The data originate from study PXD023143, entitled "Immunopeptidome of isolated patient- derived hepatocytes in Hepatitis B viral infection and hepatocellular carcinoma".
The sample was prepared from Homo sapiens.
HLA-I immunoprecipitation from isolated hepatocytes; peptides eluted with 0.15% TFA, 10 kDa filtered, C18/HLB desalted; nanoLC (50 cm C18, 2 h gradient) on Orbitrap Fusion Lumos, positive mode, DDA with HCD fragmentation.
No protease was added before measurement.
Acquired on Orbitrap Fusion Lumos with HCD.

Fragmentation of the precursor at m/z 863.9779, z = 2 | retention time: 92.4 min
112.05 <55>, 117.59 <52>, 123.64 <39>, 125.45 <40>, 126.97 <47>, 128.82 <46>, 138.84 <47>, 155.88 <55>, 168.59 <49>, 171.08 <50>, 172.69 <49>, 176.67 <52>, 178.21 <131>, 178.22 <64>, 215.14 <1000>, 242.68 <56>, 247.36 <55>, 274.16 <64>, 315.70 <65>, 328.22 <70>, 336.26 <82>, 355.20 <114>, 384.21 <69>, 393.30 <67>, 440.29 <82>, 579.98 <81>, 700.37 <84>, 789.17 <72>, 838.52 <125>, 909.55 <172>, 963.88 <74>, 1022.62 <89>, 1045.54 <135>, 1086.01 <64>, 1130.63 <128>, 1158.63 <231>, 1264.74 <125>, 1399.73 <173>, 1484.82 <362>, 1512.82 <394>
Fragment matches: 215.14 -> y(2) +PV; 328.22 -> y(3) +L; 838.52 -> y(8); 909.55 -> y(9) +A; 1022.62 -> y(10) +I; 1264.74 -> y(12) +NQ; 1045.54 -> b(9); 1158.63 -> b(10) +L; 1399.73 -> b(13) +PSG; 700.37 -> b(13)++; 1512.82 -> b(14) +L; 1130.63 -> a(10); 1484.82 -> a(14); 355.20 -> LPSG internal
First choice: DLSFNQIARLPSGLPV (near certain)
Modifications: none; Chemical formula: C78H127N21O23; Monoisotopic mass: 1725.9414 Da; Error: -0.1 ppm; Bond coverage: 8 of 15